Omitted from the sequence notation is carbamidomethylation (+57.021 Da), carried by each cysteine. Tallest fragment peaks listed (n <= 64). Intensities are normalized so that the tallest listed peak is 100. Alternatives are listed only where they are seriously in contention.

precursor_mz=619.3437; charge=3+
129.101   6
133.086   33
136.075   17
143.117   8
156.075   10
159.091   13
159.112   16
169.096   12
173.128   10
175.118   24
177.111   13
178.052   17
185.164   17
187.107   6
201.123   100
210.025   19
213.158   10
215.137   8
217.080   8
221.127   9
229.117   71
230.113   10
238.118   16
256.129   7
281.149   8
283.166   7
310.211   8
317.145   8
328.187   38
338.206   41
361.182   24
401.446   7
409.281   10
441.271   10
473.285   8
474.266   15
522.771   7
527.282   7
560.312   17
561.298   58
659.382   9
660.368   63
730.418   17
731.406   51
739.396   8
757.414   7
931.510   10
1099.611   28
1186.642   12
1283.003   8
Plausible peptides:
1. DIVLTQSPASLAVSLGQ[Deamidated]R: almost certain
Modifications: deamidation on Q17; Calculated mass: 1855.0051 Da; Precursor mass error: +2.2 ppm; Cleavages seen: 12 of 17; Order not fixed by the main ion series: D1-I2, T5-Q6, P8-A9, S10-L11, G16-Q17
Identified fragments:
y(1) 175.118
y(3) 361.182
y(4) 474.266
y(5) 561.298
y(5)++ 281.149
y(6) 660.368
y(7) 731.406
y(9) 931.510
y(11) 1099.611
y(12) 1186.642
b(2) 229.117
b(3) 328.187
b(4) 441.271
b(7) 757.414
b(7)-H2O 739.396
a(2) 201.123
int VS-CO 159.112
int PA 169.096
int IV-CO 185.164
int VS 187.107
int IV 213.158
int LT 215.137
int TQ 230.113
int SPA-H2O 238.118
int SPA 256.129
int TQS 317.145

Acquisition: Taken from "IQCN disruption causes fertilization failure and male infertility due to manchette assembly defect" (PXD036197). Sampled organism(s): Mus musculus. Experimental condition: strain: C57BL/6J; material: testis; time: 8 weeks of age; extract: calmodulin immunoprecipitation eluate. Peptides were produced with trypsin as the protease. What were the spectra measured on? Q Exactive HF. Where isotope peaks gave a fragment's charge, it was converted to its singly charged m/z.